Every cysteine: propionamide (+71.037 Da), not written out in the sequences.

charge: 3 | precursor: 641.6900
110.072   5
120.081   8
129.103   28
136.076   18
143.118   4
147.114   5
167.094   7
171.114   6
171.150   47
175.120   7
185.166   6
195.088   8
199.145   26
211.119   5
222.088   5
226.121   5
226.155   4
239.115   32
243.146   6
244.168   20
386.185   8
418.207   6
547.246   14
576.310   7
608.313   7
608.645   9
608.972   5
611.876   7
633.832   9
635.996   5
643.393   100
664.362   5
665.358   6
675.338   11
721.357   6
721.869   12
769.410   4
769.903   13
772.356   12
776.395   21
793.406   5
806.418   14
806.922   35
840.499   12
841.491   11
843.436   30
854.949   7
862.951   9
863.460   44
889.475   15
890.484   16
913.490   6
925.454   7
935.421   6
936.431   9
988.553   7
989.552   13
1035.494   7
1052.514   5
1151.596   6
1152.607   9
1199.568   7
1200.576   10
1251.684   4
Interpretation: VVIGINKFQMEYEKPK
Estimated probability: 0.99
Lower-ranked matches: none
Molecular formula: C89H143N21O24S
Monoisotopic mass: 1922.0336 Da
Mass error: +7.6 ppm
Intensity explained: 29%
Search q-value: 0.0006
Protein match: methylmalonyl-CoA mutase (SAMN02745219_00420, A0A1M6BJS7)
Order not fixed by the main ion series: G4-I5, N6-K7, Q9-M10, Y12-E13
Explained peaks:
| m/z | ion |
|---|---|
| 147.114 | y1+ |
| 244.168 | y2+ |
| 664.362 | y5+ |
| 793.406 | y6+ |
| 1052.514 | y8+ |
| 1199.568 | y9+ |
| 721.357 | y11++ |
| 806.418 | y13++ |
| 862.951 | y14++ |
| 199.145 | b2+ |
| 776.395 | b13++ |
| 129.103 | y1-H2O+ |
| 226.155 | y2-H2O+ |
| 1035.494 | y8-NH3+ |
| 171.150 | a2+ |
| 120.081 | immonium F |
| 136.076 | immonium Y |

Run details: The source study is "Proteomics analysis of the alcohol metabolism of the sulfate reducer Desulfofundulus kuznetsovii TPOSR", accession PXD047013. This one is from Desulfofundulus sp. TPOSR. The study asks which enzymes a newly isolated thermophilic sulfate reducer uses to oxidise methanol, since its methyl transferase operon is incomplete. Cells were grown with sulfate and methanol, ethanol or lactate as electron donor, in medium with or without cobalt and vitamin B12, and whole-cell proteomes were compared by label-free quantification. Conditions of this sample: strain: TPOSR (DSM 110707); genome: GCF_011393055.1; material: cells; treatment: lactate (20 mM) as electron donor; time: mid-exponential phase. Protein cleavage by trypsin. Spectra were recorded on Orbitrap Exploris 480 using HCD fragmentation.